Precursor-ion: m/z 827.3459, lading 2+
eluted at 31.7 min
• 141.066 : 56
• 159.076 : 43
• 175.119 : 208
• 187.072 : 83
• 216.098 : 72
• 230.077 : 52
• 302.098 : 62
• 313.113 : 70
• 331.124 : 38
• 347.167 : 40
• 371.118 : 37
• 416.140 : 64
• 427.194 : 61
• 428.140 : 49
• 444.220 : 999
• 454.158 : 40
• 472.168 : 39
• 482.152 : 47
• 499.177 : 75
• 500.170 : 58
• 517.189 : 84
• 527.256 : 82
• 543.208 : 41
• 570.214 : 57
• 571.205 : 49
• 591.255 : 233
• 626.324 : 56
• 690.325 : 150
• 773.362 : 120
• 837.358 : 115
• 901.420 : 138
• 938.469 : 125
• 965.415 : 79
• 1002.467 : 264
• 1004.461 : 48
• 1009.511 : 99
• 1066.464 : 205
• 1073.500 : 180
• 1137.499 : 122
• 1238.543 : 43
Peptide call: ADDNTATQM(+15.99)VM(+15.99)PGDR
Est. probability: 99%
Modifications: oxidation on M9 and oxidation on M11
Elemental formula: C63H104N20O28S2
Precursor error: +0.1 ppm
From protein: Elongation factor Tu, chloroplastic (tufA, P56292)
Residues: 357-371
Residues whose order the peaks leave open: A1-D2, G13-D14
Annotation: a2 at 159.076, y1 at 175.119, b2 at 187.072, int(NT) at 216.098, int(DN) at 230.077, b3 at 302.098, int(DNT-H2O) at 313.113, int(DNT) at 331.124, y3 at 347.167, b4 at 416.140, y4-NH3 at 427.194, y4 at 444.220, b5-H2O at 499.177, b5 at 517.189, y5-CH4SO at 527.256, b6-H2O at 570.214, b6-NH3 at 571.205, y5 at 591.255, y6-CH4SO at 626.324, y6 at 690.325, y7-CH4SO at 773.362, y7 at 837.358, y8-CH4SO at 901.420, y8 at 965.415, y9-CH4SO at 1002.467, y9 at 1066.464, y10-CH4SO at 1073.500, y10 at 1137.499, y11 at 1238.543

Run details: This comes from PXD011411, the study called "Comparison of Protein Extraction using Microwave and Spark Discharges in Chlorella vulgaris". The analysed material came from Chlorella vulgaris. The sample: material: whole cells; treatment: spark discharge; extract: pellet; time: directly processed. Proteolytic enzyme: trypsin. Run on Q Exactive, fragmented with HCD.